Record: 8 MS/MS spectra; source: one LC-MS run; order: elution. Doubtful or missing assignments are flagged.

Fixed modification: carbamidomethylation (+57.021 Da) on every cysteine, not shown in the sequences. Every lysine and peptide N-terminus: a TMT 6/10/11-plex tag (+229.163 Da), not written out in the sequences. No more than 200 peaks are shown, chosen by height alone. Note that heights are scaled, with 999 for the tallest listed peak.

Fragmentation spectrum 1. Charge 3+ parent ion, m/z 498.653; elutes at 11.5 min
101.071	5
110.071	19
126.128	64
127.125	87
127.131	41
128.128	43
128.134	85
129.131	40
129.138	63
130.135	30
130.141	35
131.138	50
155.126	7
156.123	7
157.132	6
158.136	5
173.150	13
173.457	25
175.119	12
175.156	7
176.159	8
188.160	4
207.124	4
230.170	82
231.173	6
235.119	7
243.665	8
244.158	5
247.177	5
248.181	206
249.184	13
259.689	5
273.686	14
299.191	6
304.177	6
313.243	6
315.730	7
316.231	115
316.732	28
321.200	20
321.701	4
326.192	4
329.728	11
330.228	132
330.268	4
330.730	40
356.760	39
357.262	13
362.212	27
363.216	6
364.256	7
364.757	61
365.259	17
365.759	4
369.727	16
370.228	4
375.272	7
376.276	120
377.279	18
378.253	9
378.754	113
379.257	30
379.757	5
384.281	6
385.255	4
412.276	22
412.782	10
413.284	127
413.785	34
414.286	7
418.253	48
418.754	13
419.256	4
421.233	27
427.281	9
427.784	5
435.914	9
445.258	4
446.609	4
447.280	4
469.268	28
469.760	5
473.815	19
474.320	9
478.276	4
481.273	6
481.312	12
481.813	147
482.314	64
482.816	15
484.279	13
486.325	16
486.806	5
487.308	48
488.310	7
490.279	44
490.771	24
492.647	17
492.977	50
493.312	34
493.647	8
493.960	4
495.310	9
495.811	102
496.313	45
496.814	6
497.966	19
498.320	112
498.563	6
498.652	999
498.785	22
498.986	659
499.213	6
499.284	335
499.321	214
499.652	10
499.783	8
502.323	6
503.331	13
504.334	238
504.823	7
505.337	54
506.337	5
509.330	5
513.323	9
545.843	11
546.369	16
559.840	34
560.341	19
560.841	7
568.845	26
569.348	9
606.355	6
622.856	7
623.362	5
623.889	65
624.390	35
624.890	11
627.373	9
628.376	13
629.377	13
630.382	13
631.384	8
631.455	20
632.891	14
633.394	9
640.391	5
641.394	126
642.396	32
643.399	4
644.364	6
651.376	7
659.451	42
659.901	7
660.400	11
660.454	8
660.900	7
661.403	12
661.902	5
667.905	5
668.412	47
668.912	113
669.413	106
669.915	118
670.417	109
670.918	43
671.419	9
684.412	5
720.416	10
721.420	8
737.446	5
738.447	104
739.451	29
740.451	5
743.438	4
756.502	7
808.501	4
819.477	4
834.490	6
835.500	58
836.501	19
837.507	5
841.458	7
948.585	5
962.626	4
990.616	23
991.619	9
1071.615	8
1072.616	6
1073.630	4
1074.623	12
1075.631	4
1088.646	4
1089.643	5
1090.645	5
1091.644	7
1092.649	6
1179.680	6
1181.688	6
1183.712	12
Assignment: unknown

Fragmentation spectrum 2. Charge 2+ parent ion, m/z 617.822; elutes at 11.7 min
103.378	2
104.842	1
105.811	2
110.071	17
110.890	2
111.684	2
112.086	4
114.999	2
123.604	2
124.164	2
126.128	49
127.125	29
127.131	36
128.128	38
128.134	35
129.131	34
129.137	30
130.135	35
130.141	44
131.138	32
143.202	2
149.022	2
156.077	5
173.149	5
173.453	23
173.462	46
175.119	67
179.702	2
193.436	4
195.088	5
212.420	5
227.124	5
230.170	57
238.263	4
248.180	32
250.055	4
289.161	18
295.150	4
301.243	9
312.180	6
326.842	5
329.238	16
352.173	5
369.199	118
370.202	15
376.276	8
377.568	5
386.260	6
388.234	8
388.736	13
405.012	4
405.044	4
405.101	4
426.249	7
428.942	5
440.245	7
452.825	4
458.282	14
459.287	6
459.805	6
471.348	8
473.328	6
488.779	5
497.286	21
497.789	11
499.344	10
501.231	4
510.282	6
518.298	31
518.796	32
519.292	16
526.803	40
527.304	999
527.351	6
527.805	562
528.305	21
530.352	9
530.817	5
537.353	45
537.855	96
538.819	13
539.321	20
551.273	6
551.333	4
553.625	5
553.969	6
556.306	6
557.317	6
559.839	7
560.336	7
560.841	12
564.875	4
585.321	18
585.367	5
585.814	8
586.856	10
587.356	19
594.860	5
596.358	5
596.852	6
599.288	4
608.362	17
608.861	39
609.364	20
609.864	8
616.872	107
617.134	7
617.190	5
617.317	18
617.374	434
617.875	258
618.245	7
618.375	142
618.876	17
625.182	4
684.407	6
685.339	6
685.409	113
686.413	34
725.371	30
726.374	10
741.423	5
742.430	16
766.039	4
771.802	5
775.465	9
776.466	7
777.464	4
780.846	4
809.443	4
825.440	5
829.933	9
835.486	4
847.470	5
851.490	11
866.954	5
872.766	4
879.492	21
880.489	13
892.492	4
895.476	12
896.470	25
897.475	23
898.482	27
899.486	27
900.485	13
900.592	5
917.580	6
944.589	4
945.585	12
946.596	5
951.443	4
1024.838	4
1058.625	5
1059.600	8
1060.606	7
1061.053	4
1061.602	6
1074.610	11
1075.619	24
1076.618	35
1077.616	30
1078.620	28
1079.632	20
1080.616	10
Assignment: none found

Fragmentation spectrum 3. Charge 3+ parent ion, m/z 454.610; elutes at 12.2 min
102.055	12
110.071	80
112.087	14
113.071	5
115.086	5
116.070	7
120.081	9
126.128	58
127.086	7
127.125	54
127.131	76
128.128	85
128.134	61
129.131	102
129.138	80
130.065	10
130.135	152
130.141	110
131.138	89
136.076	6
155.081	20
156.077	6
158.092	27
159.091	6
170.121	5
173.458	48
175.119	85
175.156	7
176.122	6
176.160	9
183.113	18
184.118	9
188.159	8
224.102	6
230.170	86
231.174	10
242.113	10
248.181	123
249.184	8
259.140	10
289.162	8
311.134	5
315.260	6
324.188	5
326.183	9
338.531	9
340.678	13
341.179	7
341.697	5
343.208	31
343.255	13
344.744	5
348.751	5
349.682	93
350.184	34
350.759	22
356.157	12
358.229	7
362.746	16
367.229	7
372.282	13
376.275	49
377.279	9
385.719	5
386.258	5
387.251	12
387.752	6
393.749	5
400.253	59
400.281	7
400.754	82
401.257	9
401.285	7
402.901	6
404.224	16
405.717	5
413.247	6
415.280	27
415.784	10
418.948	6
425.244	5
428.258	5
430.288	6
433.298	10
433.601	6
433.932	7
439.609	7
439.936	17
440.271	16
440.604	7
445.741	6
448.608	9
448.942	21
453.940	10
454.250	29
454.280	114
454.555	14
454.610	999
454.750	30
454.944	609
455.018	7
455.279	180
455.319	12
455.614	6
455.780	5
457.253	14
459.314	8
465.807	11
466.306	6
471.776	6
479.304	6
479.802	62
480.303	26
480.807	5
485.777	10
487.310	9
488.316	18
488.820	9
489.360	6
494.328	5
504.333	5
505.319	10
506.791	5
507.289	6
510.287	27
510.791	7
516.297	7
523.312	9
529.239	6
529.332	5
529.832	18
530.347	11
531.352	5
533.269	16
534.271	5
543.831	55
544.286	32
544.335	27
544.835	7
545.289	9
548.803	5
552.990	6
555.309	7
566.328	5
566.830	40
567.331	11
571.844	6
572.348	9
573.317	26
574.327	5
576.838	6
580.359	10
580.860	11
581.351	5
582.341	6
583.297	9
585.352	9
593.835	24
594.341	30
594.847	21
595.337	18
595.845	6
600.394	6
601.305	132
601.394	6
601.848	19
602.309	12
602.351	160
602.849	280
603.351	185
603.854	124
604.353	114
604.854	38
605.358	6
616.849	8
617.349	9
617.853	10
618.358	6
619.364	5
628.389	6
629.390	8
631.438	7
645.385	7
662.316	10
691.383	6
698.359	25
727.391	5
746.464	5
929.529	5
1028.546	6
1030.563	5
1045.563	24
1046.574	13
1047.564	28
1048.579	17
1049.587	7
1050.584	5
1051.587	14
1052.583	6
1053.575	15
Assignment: LKEEQTR
Match confidence: probable
Matched intensity: 51%
Bonds covered: 6 of 6
Order not shown by the fragments: none
Annotation: y1 = 175.119; y3 = 404.224; y4 = 533.269; y5 = 662.316; y6²⁺ = 510.287; b1 = 343.255; b2²⁺ = 350.759; b3²⁺ = 415.280; b4²⁺ = 479.802; b5²⁺ = 543.831; y1-NH3 = 158.092; y2-NH3 = 259.140; b6-H2O²⁺ = 585.352; a1 = 315.260; precursor-H2O³⁺ = 448.608; precursor³⁺ = 454.610; immonium E = 102.055; immonium R-NH3 = 112.087; whole tag = 230.170; tag reporter = 126.128; tag reporter = 127.125; tag reporter = 127.131; tag reporter = 128.128; tag reporter = 128.134; tag reporter = 129.131; tag reporter = 129.138; tag reporter = 130.135; tag reporter = 130.141; tag reporter = 131.138; y1 isotope = 176.122; whole tag isotope = 231.174; b3²⁺ isotope = 415.784; precursor³⁺ isotope = 454.944; precursor³⁺ 2nd isotope = 455.279; precursor³⁺ 3rd isotope = 455.614; b4²⁺ isotope = 480.303; b4²⁺ 2nd isotope = 480.807; y6²⁺ isotope = 510.791; y4 isotope = 534.271; b5²⁺ isotope = 544.335; b5²⁺ 2nd isotope = 544.835

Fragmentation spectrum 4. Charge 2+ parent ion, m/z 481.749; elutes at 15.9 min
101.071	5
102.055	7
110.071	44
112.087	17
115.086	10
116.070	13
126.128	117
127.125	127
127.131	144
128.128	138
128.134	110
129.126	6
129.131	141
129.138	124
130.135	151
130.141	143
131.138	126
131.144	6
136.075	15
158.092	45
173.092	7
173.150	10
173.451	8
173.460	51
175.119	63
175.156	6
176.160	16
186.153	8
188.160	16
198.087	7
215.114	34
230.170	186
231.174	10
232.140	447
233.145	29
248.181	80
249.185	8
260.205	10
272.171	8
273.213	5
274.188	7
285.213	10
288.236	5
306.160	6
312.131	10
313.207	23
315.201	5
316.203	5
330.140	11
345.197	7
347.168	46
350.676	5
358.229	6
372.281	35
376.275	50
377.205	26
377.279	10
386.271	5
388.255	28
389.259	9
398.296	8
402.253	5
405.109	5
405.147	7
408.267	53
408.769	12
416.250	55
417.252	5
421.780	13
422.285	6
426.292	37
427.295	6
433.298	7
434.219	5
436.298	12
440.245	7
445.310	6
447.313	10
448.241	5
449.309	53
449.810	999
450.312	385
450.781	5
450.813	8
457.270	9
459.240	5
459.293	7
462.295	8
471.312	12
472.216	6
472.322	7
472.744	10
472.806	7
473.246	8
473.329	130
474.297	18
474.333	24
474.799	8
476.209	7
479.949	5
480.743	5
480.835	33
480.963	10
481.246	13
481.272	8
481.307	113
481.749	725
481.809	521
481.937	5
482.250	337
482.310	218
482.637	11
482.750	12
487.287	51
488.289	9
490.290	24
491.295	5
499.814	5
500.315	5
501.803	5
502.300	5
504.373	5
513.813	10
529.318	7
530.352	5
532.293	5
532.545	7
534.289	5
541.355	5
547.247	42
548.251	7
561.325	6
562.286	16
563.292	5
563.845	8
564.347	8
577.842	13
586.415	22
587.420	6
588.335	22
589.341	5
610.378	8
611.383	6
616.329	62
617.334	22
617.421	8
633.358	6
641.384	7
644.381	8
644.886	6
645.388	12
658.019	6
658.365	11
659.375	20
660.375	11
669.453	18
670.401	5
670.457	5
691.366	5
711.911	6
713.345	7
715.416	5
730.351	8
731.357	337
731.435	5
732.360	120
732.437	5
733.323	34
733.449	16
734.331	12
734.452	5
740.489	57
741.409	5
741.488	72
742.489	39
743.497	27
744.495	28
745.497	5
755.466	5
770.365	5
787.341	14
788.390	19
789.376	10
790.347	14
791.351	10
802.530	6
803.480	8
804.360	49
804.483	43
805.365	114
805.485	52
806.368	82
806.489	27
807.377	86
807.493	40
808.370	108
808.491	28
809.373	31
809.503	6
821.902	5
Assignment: M[Oxidation]AAPDGR
Match confidence: unlikely
Annotation: y1 = 175.119; y2 = 232.140; y3 = 347.168; b1 = 377.205; b2 = 448.241; b4 = 616.329; b5 = 731.357; y1-NH3 = 158.092; y2-NH3 = 215.114; y3-NH3 = 330.140; b5-H2O = 713.345; b6-H2O = 770.365; a4 = 588.335; precursor-H2O²⁺ = 472.744; precursor²⁺ = 481.749; immonium R-NH3 = 112.087; whole tag = 230.170; tag reporter = 126.128; tag reporter = 127.125; tag reporter = 127.131; tag reporter = 128.128; tag reporter = 128.134; tag reporter = 129.126; tag reporter = 129.131; tag reporter = 129.138; tag reporter = 130.135; tag reporter = 130.141; tag reporter = 131.138; tag reporter = 131.144; whole tag isotope = 231.174; y2 isotope = 233.145; precursor-H2O²⁺ isotope = 473.246; precursor²⁺ isotope = 482.250; precursor²⁺ 2nd isotope = 482.750; a4 isotope = 589.341; b4 isotope = 617.334; b5 isotope = 732.360

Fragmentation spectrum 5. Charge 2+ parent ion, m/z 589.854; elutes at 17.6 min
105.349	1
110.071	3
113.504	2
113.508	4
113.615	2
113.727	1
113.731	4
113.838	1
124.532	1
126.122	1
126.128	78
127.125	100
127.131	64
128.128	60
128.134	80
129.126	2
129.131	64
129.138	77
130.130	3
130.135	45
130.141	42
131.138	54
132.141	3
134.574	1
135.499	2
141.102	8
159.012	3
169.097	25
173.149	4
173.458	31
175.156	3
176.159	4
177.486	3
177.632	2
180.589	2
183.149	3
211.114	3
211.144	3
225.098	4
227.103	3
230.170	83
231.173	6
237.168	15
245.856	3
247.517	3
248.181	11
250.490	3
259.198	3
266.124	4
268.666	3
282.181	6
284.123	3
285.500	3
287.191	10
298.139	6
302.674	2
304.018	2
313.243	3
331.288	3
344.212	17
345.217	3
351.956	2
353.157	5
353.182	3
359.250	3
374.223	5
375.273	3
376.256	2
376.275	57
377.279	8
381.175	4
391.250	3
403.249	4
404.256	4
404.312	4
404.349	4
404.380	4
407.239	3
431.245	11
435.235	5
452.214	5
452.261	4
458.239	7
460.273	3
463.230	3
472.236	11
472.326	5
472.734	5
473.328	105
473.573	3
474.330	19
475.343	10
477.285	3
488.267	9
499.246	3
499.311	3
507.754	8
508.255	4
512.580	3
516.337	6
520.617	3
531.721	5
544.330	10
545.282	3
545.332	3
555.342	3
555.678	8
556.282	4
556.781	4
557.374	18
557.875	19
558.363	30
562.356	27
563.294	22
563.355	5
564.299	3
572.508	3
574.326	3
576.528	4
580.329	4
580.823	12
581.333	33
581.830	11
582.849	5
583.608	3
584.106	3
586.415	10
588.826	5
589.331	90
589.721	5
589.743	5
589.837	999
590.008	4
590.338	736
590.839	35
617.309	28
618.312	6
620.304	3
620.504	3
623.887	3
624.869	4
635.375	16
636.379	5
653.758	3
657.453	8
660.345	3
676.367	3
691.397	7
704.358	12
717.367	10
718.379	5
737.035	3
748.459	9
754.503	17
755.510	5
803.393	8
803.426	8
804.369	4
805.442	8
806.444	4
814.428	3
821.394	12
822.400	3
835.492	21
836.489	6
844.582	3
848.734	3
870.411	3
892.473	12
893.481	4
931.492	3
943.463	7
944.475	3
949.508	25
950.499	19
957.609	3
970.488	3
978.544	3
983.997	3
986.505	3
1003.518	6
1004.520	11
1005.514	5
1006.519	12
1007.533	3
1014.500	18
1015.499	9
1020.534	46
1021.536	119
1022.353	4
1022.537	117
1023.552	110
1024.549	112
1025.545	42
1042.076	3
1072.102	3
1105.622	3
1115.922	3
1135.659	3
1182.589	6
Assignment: NSGPFAK
Match confidence: unlikely
Annotation: y1 = 376.275; y5 = 748.459; y6 = 835.492; b1 = 344.212; b2 = 431.245; b3 = 488.267; b6 = 803.426; y1-NH3 = 359.250; a2 = 403.249; a3 = 460.273; precursor-NH3²⁺ = 581.333; whole tag = 230.170; tag reporter = 126.122; tag reporter = 126.128; tag reporter = 127.125; tag reporter = 127.131; tag reporter = 128.128; tag reporter = 128.134; tag reporter = 129.126; tag reporter = 129.131; tag reporter = 129.138; tag reporter = 130.130; tag reporter = 130.135; tag reporter = 130.141; tag reporter = 131.138; tag reporter isotope = 132.141; whole tag isotope = 231.173; b1 isotope = 345.217; y1 isotope = 377.279; precursor-NH3²⁺ isotope = 581.830; y6 isotope = 836.489
Probably co-isolated: GSGGEWK (2+), giving b2 = 374.223; y2 = 562.356; b5 = 617.309; y3 = 691.397; b6 = 803.393; y5 = 805.442; y6 = 892.473

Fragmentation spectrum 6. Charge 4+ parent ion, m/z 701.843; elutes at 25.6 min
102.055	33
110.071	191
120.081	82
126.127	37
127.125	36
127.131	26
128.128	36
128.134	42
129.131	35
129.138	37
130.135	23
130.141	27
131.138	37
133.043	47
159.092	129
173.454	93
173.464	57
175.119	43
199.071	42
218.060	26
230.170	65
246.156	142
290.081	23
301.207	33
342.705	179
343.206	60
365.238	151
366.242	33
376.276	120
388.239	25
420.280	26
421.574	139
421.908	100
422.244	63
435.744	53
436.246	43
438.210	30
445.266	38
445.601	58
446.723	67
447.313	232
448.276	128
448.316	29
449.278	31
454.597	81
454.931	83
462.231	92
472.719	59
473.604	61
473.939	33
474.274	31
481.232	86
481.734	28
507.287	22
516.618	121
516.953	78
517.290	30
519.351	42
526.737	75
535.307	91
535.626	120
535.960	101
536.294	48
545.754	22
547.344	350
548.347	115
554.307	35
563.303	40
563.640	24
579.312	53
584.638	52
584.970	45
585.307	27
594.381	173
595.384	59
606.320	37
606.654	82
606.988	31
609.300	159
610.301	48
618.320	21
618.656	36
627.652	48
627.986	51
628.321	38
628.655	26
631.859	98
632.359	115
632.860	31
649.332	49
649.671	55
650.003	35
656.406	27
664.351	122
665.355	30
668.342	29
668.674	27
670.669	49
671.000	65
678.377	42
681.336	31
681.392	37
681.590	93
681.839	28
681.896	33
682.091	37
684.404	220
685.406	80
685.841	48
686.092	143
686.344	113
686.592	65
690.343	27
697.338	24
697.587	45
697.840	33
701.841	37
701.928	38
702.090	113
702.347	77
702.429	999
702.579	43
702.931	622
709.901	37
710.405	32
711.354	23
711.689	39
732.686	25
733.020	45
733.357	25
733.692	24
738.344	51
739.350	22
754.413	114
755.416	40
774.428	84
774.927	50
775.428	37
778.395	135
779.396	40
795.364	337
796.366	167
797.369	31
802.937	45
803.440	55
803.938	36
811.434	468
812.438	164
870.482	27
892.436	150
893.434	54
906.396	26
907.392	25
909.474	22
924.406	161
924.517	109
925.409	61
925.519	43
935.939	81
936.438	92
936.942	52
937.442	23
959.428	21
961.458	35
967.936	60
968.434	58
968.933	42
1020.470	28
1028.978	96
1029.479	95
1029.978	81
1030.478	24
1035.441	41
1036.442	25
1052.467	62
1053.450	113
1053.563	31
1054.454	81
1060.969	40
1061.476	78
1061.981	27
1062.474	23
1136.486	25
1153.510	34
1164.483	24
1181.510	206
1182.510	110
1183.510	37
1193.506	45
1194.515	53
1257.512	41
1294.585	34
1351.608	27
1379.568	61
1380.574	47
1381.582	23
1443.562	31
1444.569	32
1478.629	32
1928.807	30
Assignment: unidentified

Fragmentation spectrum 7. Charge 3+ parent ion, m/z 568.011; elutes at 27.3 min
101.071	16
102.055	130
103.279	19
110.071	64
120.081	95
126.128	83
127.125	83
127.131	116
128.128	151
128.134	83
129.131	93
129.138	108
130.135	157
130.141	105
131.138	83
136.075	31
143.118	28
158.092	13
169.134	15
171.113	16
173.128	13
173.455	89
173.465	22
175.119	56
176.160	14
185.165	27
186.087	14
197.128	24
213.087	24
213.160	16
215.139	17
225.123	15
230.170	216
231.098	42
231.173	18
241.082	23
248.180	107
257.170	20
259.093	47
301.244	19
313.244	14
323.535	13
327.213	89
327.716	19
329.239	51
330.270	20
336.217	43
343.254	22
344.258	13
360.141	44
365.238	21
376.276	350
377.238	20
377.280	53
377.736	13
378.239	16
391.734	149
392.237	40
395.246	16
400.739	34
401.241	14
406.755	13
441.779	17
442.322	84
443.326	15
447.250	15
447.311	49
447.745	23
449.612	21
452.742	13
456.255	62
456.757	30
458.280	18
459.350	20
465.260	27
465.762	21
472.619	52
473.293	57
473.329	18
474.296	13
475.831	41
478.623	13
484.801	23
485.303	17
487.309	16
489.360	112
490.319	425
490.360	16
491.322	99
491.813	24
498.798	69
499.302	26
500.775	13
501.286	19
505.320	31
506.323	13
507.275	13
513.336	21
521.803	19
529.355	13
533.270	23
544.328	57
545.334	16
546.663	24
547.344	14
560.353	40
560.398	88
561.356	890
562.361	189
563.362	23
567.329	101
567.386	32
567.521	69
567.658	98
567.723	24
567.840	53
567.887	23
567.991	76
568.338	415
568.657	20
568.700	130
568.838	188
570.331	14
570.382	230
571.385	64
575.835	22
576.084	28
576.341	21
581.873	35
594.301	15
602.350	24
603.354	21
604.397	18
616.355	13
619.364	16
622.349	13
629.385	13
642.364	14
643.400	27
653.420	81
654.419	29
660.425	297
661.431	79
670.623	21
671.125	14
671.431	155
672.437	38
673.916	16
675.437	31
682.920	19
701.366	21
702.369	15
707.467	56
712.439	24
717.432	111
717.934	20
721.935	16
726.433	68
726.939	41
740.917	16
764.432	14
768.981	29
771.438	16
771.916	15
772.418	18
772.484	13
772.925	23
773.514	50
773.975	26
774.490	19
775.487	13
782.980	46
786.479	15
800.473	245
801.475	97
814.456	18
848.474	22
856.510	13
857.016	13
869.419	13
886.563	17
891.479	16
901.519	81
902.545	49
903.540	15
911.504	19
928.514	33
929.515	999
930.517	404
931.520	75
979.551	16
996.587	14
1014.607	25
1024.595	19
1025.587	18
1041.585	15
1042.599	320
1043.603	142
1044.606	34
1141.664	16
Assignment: QSLIEELQRK
Match confidence: possible
Annotation: y1 = 376.276; y4 = 773.514; y8²⁺ = 629.385; b4 = 671.431; b5 = 800.473; b6 = 929.515; b7 = 1042.599; b4-H2O = 653.420; b6-H2O = 911.504; b7-H2O = 1024.595; a6 = 901.519; a7 = 1014.607; immonium Q = 101.071; immonium E = 102.055; whole tag = 230.170; tag reporter = 126.128; tag reporter = 127.125; tag reporter = 127.131; tag reporter = 128.128; tag reporter = 128.134; tag reporter = 129.131; tag reporter = 129.138; tag reporter = 130.135; tag reporter = 130.141; tag reporter = 131.138; whole tag isotope = 231.173; y1 isotope = 377.280; b4-H2O isotope = 654.419; b4 isotope = 672.437; b5 isotope = 801.475; b6 isotope = 930.517; b6 2nd isotope = 931.520; b7 isotope = 1043.603; b7 2nd isotope = 1044.606

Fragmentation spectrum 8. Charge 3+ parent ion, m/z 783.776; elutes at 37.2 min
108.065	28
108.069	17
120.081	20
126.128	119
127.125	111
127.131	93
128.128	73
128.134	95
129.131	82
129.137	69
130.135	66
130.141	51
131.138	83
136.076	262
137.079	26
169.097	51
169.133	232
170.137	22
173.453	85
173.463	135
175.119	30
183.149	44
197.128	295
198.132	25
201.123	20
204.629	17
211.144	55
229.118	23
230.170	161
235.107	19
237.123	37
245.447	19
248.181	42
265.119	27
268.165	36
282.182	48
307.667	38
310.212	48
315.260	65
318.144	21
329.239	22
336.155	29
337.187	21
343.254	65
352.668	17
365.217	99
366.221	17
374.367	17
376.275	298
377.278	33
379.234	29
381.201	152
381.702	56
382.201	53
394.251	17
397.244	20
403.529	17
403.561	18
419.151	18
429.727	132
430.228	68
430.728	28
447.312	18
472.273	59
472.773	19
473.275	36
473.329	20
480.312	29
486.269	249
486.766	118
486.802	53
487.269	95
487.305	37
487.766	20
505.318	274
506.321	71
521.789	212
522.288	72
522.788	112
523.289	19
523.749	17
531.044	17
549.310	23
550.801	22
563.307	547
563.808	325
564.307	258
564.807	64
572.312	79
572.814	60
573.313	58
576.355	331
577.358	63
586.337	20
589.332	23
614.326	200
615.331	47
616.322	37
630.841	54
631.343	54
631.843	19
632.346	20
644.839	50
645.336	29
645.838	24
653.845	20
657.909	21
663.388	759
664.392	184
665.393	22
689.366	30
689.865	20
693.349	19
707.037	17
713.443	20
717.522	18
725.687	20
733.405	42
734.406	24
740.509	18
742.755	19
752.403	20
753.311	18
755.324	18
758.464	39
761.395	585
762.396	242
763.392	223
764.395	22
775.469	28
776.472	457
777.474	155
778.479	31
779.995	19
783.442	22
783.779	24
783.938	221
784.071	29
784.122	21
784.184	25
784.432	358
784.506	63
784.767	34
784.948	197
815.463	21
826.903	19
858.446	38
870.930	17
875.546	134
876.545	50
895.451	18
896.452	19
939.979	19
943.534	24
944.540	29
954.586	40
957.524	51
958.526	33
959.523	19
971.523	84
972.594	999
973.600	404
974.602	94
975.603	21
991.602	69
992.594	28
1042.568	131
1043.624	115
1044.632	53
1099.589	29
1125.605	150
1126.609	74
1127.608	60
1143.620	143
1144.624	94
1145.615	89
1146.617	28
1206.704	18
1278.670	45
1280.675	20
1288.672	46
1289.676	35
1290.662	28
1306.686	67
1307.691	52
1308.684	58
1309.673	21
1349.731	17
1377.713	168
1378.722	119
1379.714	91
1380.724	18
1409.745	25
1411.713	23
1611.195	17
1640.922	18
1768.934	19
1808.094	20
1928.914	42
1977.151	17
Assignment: unidentified

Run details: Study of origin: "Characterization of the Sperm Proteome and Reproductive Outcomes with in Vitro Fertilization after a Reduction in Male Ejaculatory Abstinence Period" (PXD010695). The origin of the sample is Homo sapiens. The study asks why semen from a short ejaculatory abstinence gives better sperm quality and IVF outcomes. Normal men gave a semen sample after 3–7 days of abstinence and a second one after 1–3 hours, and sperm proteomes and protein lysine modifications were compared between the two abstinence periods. The sample: material: sperm from semen; clinical group: normal. The peptides come from proteins digested with trypsin. Fragment spectra were generated by HCD and measured on Orbitrap Fusion.